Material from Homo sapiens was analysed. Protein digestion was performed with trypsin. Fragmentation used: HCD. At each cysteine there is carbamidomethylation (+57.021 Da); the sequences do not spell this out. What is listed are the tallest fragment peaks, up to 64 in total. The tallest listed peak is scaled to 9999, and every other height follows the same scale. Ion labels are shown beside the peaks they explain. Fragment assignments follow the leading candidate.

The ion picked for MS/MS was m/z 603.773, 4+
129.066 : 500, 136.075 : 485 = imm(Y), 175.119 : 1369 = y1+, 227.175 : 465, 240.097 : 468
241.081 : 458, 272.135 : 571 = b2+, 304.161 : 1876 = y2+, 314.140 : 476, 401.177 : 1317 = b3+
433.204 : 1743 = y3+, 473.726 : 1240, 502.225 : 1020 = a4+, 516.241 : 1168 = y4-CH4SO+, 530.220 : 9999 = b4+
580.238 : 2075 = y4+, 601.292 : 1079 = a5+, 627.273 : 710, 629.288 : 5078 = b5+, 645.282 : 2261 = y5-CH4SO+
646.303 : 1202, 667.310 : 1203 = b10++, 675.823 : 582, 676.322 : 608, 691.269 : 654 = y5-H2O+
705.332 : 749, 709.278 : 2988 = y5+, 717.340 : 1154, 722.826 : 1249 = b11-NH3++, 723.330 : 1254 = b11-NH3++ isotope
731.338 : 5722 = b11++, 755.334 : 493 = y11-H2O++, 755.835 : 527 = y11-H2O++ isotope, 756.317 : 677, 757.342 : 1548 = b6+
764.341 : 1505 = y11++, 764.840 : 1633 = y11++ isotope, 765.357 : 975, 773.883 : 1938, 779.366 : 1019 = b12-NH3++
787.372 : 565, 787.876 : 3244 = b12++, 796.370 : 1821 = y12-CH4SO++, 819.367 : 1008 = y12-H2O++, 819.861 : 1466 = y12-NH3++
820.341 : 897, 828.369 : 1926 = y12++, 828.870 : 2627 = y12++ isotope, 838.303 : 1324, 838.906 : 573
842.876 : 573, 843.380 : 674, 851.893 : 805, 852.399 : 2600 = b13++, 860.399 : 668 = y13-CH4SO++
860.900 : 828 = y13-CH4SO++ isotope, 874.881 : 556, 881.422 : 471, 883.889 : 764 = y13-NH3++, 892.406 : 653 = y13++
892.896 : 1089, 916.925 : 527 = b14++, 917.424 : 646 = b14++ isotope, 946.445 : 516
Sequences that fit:
1. RDEEVQQYREQLEEM[+15.9949]EER, probability 99%
Chemical formula: C97H154N30O40S; Protein: Syncoilin (SYNC, Q9H7C4); Residues: 403-420; Measured neutral mass: 2411.063 Da; Stretches of unproven order: R1-D2, Y8-E10